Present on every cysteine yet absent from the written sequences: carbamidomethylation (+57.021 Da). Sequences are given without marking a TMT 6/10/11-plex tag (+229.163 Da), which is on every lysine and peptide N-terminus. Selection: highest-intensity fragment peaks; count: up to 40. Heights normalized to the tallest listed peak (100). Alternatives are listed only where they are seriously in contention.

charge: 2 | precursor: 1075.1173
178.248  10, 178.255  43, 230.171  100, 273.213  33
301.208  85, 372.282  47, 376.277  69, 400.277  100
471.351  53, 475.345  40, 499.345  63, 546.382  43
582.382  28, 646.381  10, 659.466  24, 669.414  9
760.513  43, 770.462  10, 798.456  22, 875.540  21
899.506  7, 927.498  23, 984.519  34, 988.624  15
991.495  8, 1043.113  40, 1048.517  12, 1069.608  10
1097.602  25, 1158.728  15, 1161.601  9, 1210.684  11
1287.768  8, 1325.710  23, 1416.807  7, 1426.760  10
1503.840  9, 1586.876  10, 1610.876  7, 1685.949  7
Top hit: AVVM[Oxidation]SEEGLLDTLAVK (confidence 99%)
Modifications: oxidation on M4; Molecular formula: C89[13C]8H167N19[15N]2O30S; Calculated mass: 2148.2118 Da; Mass error: +3.9 ppm; Share of listed intensity explained: 93%; Cleavages seen: 15 of 15; Stretches of unproven order: none
Peak identities: whole tag (230.171), b2 (400.277), b1 (301.208), y1 (376.277), b3 (499.345), a3 (471.351), a2 (372.282), y5 (760.513), y3 (546.382), precursor-CH4SO++ (1043.113), y2 (475.345), b8-CH4SO (984.519), a1 (273.213), b4-CH4SO (582.382), b9-CH4SO (1097.602), y4 (659.466), b7-CH4SO (927.498), b11-CH4SO (1325.710), b6-CH4SO (798.456), y6 (875.540), y7 (988.624), y9 (1158.728), b8 (1048.517), b10-CH4SO (1210.684), y13-CH4SO (1586.876), b4 (646.381), b12-CH4SO (1426.760), b5-CH4SO (669.414), b9 (1161.601), y12 (1503.840), b7 (991.495), y10 (1287.768), y11 (1416.807), b14-CH4SO (1610.876), y14-CH4SO (1685.949)

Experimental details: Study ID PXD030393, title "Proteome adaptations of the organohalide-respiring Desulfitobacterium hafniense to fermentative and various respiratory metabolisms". Source species: Desulfitobacterium hafniense DCB-2. Sample details: strain: DCB-2; material: cells; extract: OFF-Gel peptide fraction; fraction: 01. Protein digestion was performed with trypsin. The measurements used Orbitrap Fusion Lumos as the mass spectrometer and HCD for fragmentation.